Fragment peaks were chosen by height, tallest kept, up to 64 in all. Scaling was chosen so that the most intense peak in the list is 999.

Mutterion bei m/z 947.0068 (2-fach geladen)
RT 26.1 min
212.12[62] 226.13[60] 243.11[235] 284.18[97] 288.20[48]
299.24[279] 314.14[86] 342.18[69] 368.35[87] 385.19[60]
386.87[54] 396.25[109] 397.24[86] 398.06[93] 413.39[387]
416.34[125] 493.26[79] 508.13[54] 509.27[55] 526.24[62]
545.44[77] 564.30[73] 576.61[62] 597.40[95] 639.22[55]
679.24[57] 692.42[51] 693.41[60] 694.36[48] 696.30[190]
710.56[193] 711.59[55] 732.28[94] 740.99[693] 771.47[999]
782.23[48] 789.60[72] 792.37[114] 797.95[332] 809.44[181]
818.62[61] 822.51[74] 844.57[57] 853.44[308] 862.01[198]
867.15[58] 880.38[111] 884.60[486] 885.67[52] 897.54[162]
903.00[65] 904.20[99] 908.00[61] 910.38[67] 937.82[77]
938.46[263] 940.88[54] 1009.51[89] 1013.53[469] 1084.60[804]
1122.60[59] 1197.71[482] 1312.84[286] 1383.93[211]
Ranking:
#1 VAQNPADLAELPEEKIR, near certain
Molecular formula: C82H137N23O28
Monoisotopic mass: 1892.0003 Da
Explained intensity: 70%
Observed mass: 1891.999 Da
Residues the ladder does not order: P12-E13, I16-R17
Peak identities:
| m/z | ion |
|---|---|
| 288.20 | y2 |
| 299.24 | b3 |
| 385.19 | a4 |
| 396.25 | b4-NH3 |
| 413.39 | b4 |
| 416.34 | y3 |
| 493.26 | b5-NH3 |
| 545.44 | y4 |
| 564.30 | b6-NH3 |
| 679.24 | b7-NH3 |
| 692.42 | y12²⁺ |
| 696.30 | b7 |
| 740.99 | y13²⁺ |
| 771.47 | y6 |
| 792.37 | b8-NH3 |
| 797.95 | y14²⁺ |
| 809.44 | b8 |
| 862.01 | y15²⁺ |
| 880.38 | b9 |
| 884.60 | y7 |
| 885.67 | y7+i |
| 897.54 | y16²⁺ |
| 1009.51 | b10 |
| 1013.53 | y8 |
| 1084.60 | y9 |
| 1122.60 | b11 |
| 1197.71 | y10 |
| 1312.84 | y11 |
| 1383.93 | y12 |

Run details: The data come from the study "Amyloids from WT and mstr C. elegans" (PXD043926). Taxon: Caenorhabditis elegans. Proteolytic enzyme: trypsin. Instrument: Orbitrap Fusion Lumos (fragmentation by HCD). Low-resolution MS/MS; allow 0.5 m/z on fragment masses.